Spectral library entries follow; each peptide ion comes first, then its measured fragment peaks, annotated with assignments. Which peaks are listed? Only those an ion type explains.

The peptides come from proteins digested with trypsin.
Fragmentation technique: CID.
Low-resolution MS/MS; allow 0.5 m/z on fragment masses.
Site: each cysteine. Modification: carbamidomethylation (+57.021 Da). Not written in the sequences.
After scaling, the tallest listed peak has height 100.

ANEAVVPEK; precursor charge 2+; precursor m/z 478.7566
169.1 (9) (b2-NH3)
186.1 (18) (b2)
276.3 (8) (y2)
298.2 (13) (b3-NH3)
315.2 (26) (b3)
386.3 (23) (b4 or y7++)
485.3 (13) (b5)
571.3 (100) (y5)
572.3 (10) (y5 isotope)
584.3 (36) (b6)
642.4 (88) (y6)
643.5 (10) (y6 isotope)
771.5 (56) (y7)
772.5 (10) (y7 isotope)
P(correct): 0.99

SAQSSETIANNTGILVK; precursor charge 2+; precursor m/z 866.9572
359.4 (12) (y3)
529.4 (9) (y5)
572.2 (6) (b6-H2O)
630.5 (8) (y6)
673.3 (7) (b7-H2O)
691.4 (5) (b7)
744.5 (6) (y7)
786.4 (29) (b8-H2O)
788.2 (7) (y15++)
911.7 (4) (y9-H2O)
912.6 (7) (y9-NH3)
929.6 (100) (y9)
930.5 (31) (y9 isotope)
1042.6 (20) (y10)
1043.7 (6) (y10 isotope)
1143.7 (21) (y11)
1144.7 (9) (y11 isotope)
1204.5 (5) (b12)
1272.8 (9) (y12)
1356.7 (4) (b14-H2O)
1357.7 (5) (b14-NH3)
1359.9 (5) (y13)
1374.7 (26) (b14)
1375.7 (12) (b14 isotope)
1446.8 (6) (y14)
1487.8 (7) (b15)
1488.8 (4) (b15 isotope)
1569.8 (7) (b16-NH3)
1586.8 (19) (b16)
1587.8 (12) (b16 isotope)
P(correct): 0.99

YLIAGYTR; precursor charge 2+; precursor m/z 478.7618
249.2 (35) (a2)
276.3 (3) (y2)
277.3 (42) (b2)
340.9 (6) (y6++)
390.3 (19) (b3)
496.3 (47) (y4)
497.3 (4) (y4 isotope)
567.4 (70) (y5)
568.4 (9) (y5 isotope)
662.4 (4) (y6-H2O)
680.5 (100) (y6)
681.4 (16) (b6)
P(correct): 0.95

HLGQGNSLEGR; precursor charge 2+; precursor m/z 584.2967
223.2 (12) (a2)
232.2 (7) (y2)
251.2 (29) (b2)
290.2 (11) (b3-H2O)
361.3 (3) (y3)
436.4 (5) (b4)
493.3 (2) (b5)
675.4 (3) (y6)
732.4 (17) (y7)
733.4 (6) (y7 isotope)
807.4 (2) (b8)
842.5 (2) (y8-H2O)
843.4 (4) (y8-NH3)
860.5 (12) (y8)
861.4 (5) (y8 isotope)
899.5 (2) (y9-H2O)
900.5 (6) (y9-NH3)
901.5 (3) (y9-NH3 isotope)
917.5 (100) (y9)
918.5 (41) (y9 isotope)
936.5 (10) (b9)
937.5 (4) (b9 isotope)
1030.5 (17) (y10)
1031.6 (8) (y10 isotope)
P(correct): 0.99

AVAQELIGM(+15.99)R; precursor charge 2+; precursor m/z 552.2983
175.1 (24) (y1)
379.2 (100) (y3)
422.8 (19) (y7-H2O++)
467.3 (90) (y8++)
605.3 (48) (y5)
606.4 (9) (y5 isotope)
612.3 (29) (b6)
708.4 (11) (b7-NH3)
725.4 (50) (b7)
734.4 (58) (y6)
735.3 (10) (y6 isotope)
754.4 (11) (a8)
862.4 (19) (y7)
933.5 (36) (y8)
P(correct): 0.99